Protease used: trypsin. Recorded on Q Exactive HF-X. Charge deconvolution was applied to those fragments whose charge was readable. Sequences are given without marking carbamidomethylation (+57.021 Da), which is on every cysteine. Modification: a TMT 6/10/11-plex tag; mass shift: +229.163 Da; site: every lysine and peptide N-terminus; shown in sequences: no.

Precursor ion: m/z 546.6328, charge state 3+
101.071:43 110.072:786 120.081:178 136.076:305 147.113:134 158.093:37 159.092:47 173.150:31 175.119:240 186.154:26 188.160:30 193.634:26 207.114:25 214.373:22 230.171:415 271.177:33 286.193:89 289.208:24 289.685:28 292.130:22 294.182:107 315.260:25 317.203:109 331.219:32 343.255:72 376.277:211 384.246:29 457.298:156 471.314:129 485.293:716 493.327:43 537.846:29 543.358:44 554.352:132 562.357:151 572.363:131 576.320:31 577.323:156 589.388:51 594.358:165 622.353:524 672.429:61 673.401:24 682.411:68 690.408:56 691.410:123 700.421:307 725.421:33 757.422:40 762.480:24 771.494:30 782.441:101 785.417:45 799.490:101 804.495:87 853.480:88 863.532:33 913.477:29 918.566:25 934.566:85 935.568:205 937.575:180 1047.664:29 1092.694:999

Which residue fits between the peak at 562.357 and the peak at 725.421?
Peak-to-peak difference 163.064; matches tyrosine (Y), residue mass 163.063.

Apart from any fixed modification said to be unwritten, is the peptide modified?
Nope.

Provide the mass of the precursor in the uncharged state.
In daltons, 1636.877, from (m/z − 1.00728) × 3.

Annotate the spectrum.
m/z 376.277: y1
m/z 562.357: y2
m/z 725.421: y3
m/z 782.441: y4
m/z 853.480: y5
m/z 317.203: b1
m/z 485.293: b3
m/z 622.353: b4
m/z 785.417: b5
m/z 913.477: b7
m/z 289.208: a1
m/z 457.298: a3
m/z 594.358: a4
m/z 757.422: a5
m/z 292.130: int. YAG
m/z 110.072: Imm-H
m/z 136.076: Imm-Y
m/z 159.092: Imm-W
m/z 230.171: intact tag

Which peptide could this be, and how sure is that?
- SPAHYAGYWK, near certain

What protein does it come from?
Enoyl-CoA delta isomerase 1, mitochondrial (ECI1, P42126), residues 117 to 126.